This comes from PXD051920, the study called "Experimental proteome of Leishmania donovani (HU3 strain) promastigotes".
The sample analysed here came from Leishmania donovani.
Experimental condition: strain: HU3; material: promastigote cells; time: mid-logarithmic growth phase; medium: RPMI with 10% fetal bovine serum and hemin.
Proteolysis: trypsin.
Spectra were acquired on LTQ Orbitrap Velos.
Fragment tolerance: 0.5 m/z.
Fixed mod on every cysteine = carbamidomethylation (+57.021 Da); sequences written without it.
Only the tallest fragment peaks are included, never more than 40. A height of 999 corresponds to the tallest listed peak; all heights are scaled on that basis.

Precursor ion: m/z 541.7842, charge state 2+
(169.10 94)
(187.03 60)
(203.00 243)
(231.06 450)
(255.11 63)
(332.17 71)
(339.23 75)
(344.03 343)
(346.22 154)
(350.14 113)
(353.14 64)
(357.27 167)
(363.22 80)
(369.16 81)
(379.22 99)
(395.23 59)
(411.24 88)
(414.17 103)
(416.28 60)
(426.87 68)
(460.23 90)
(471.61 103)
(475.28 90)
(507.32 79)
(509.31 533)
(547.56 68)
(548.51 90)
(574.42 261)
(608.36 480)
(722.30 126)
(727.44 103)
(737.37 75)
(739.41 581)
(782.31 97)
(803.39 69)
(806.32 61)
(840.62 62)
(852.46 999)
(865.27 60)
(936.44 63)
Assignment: TELMVYQAK
Probability: 99%
Precursor error: +5.6 ppm
Bonds covered: 6 of 8
Observed mass: 1081.554 Da
Stretches of unproven order: T1-E2, Q7-A8
Labelled peaks:
* 203.00 = a2
* 231.06 = b2
* 255.11 = y4^2+
* 344.03 = b3
* 346.22 = y3
* 426.87 = y7^2+
* 475.28 = b4
* 509.31 = y4
* 574.42 = b5
* 608.36 = y5
* 722.30 = y6-NH3
* 737.37 = b6
* 739.41 = y6
* 852.46 = y7
* 936.44 = b8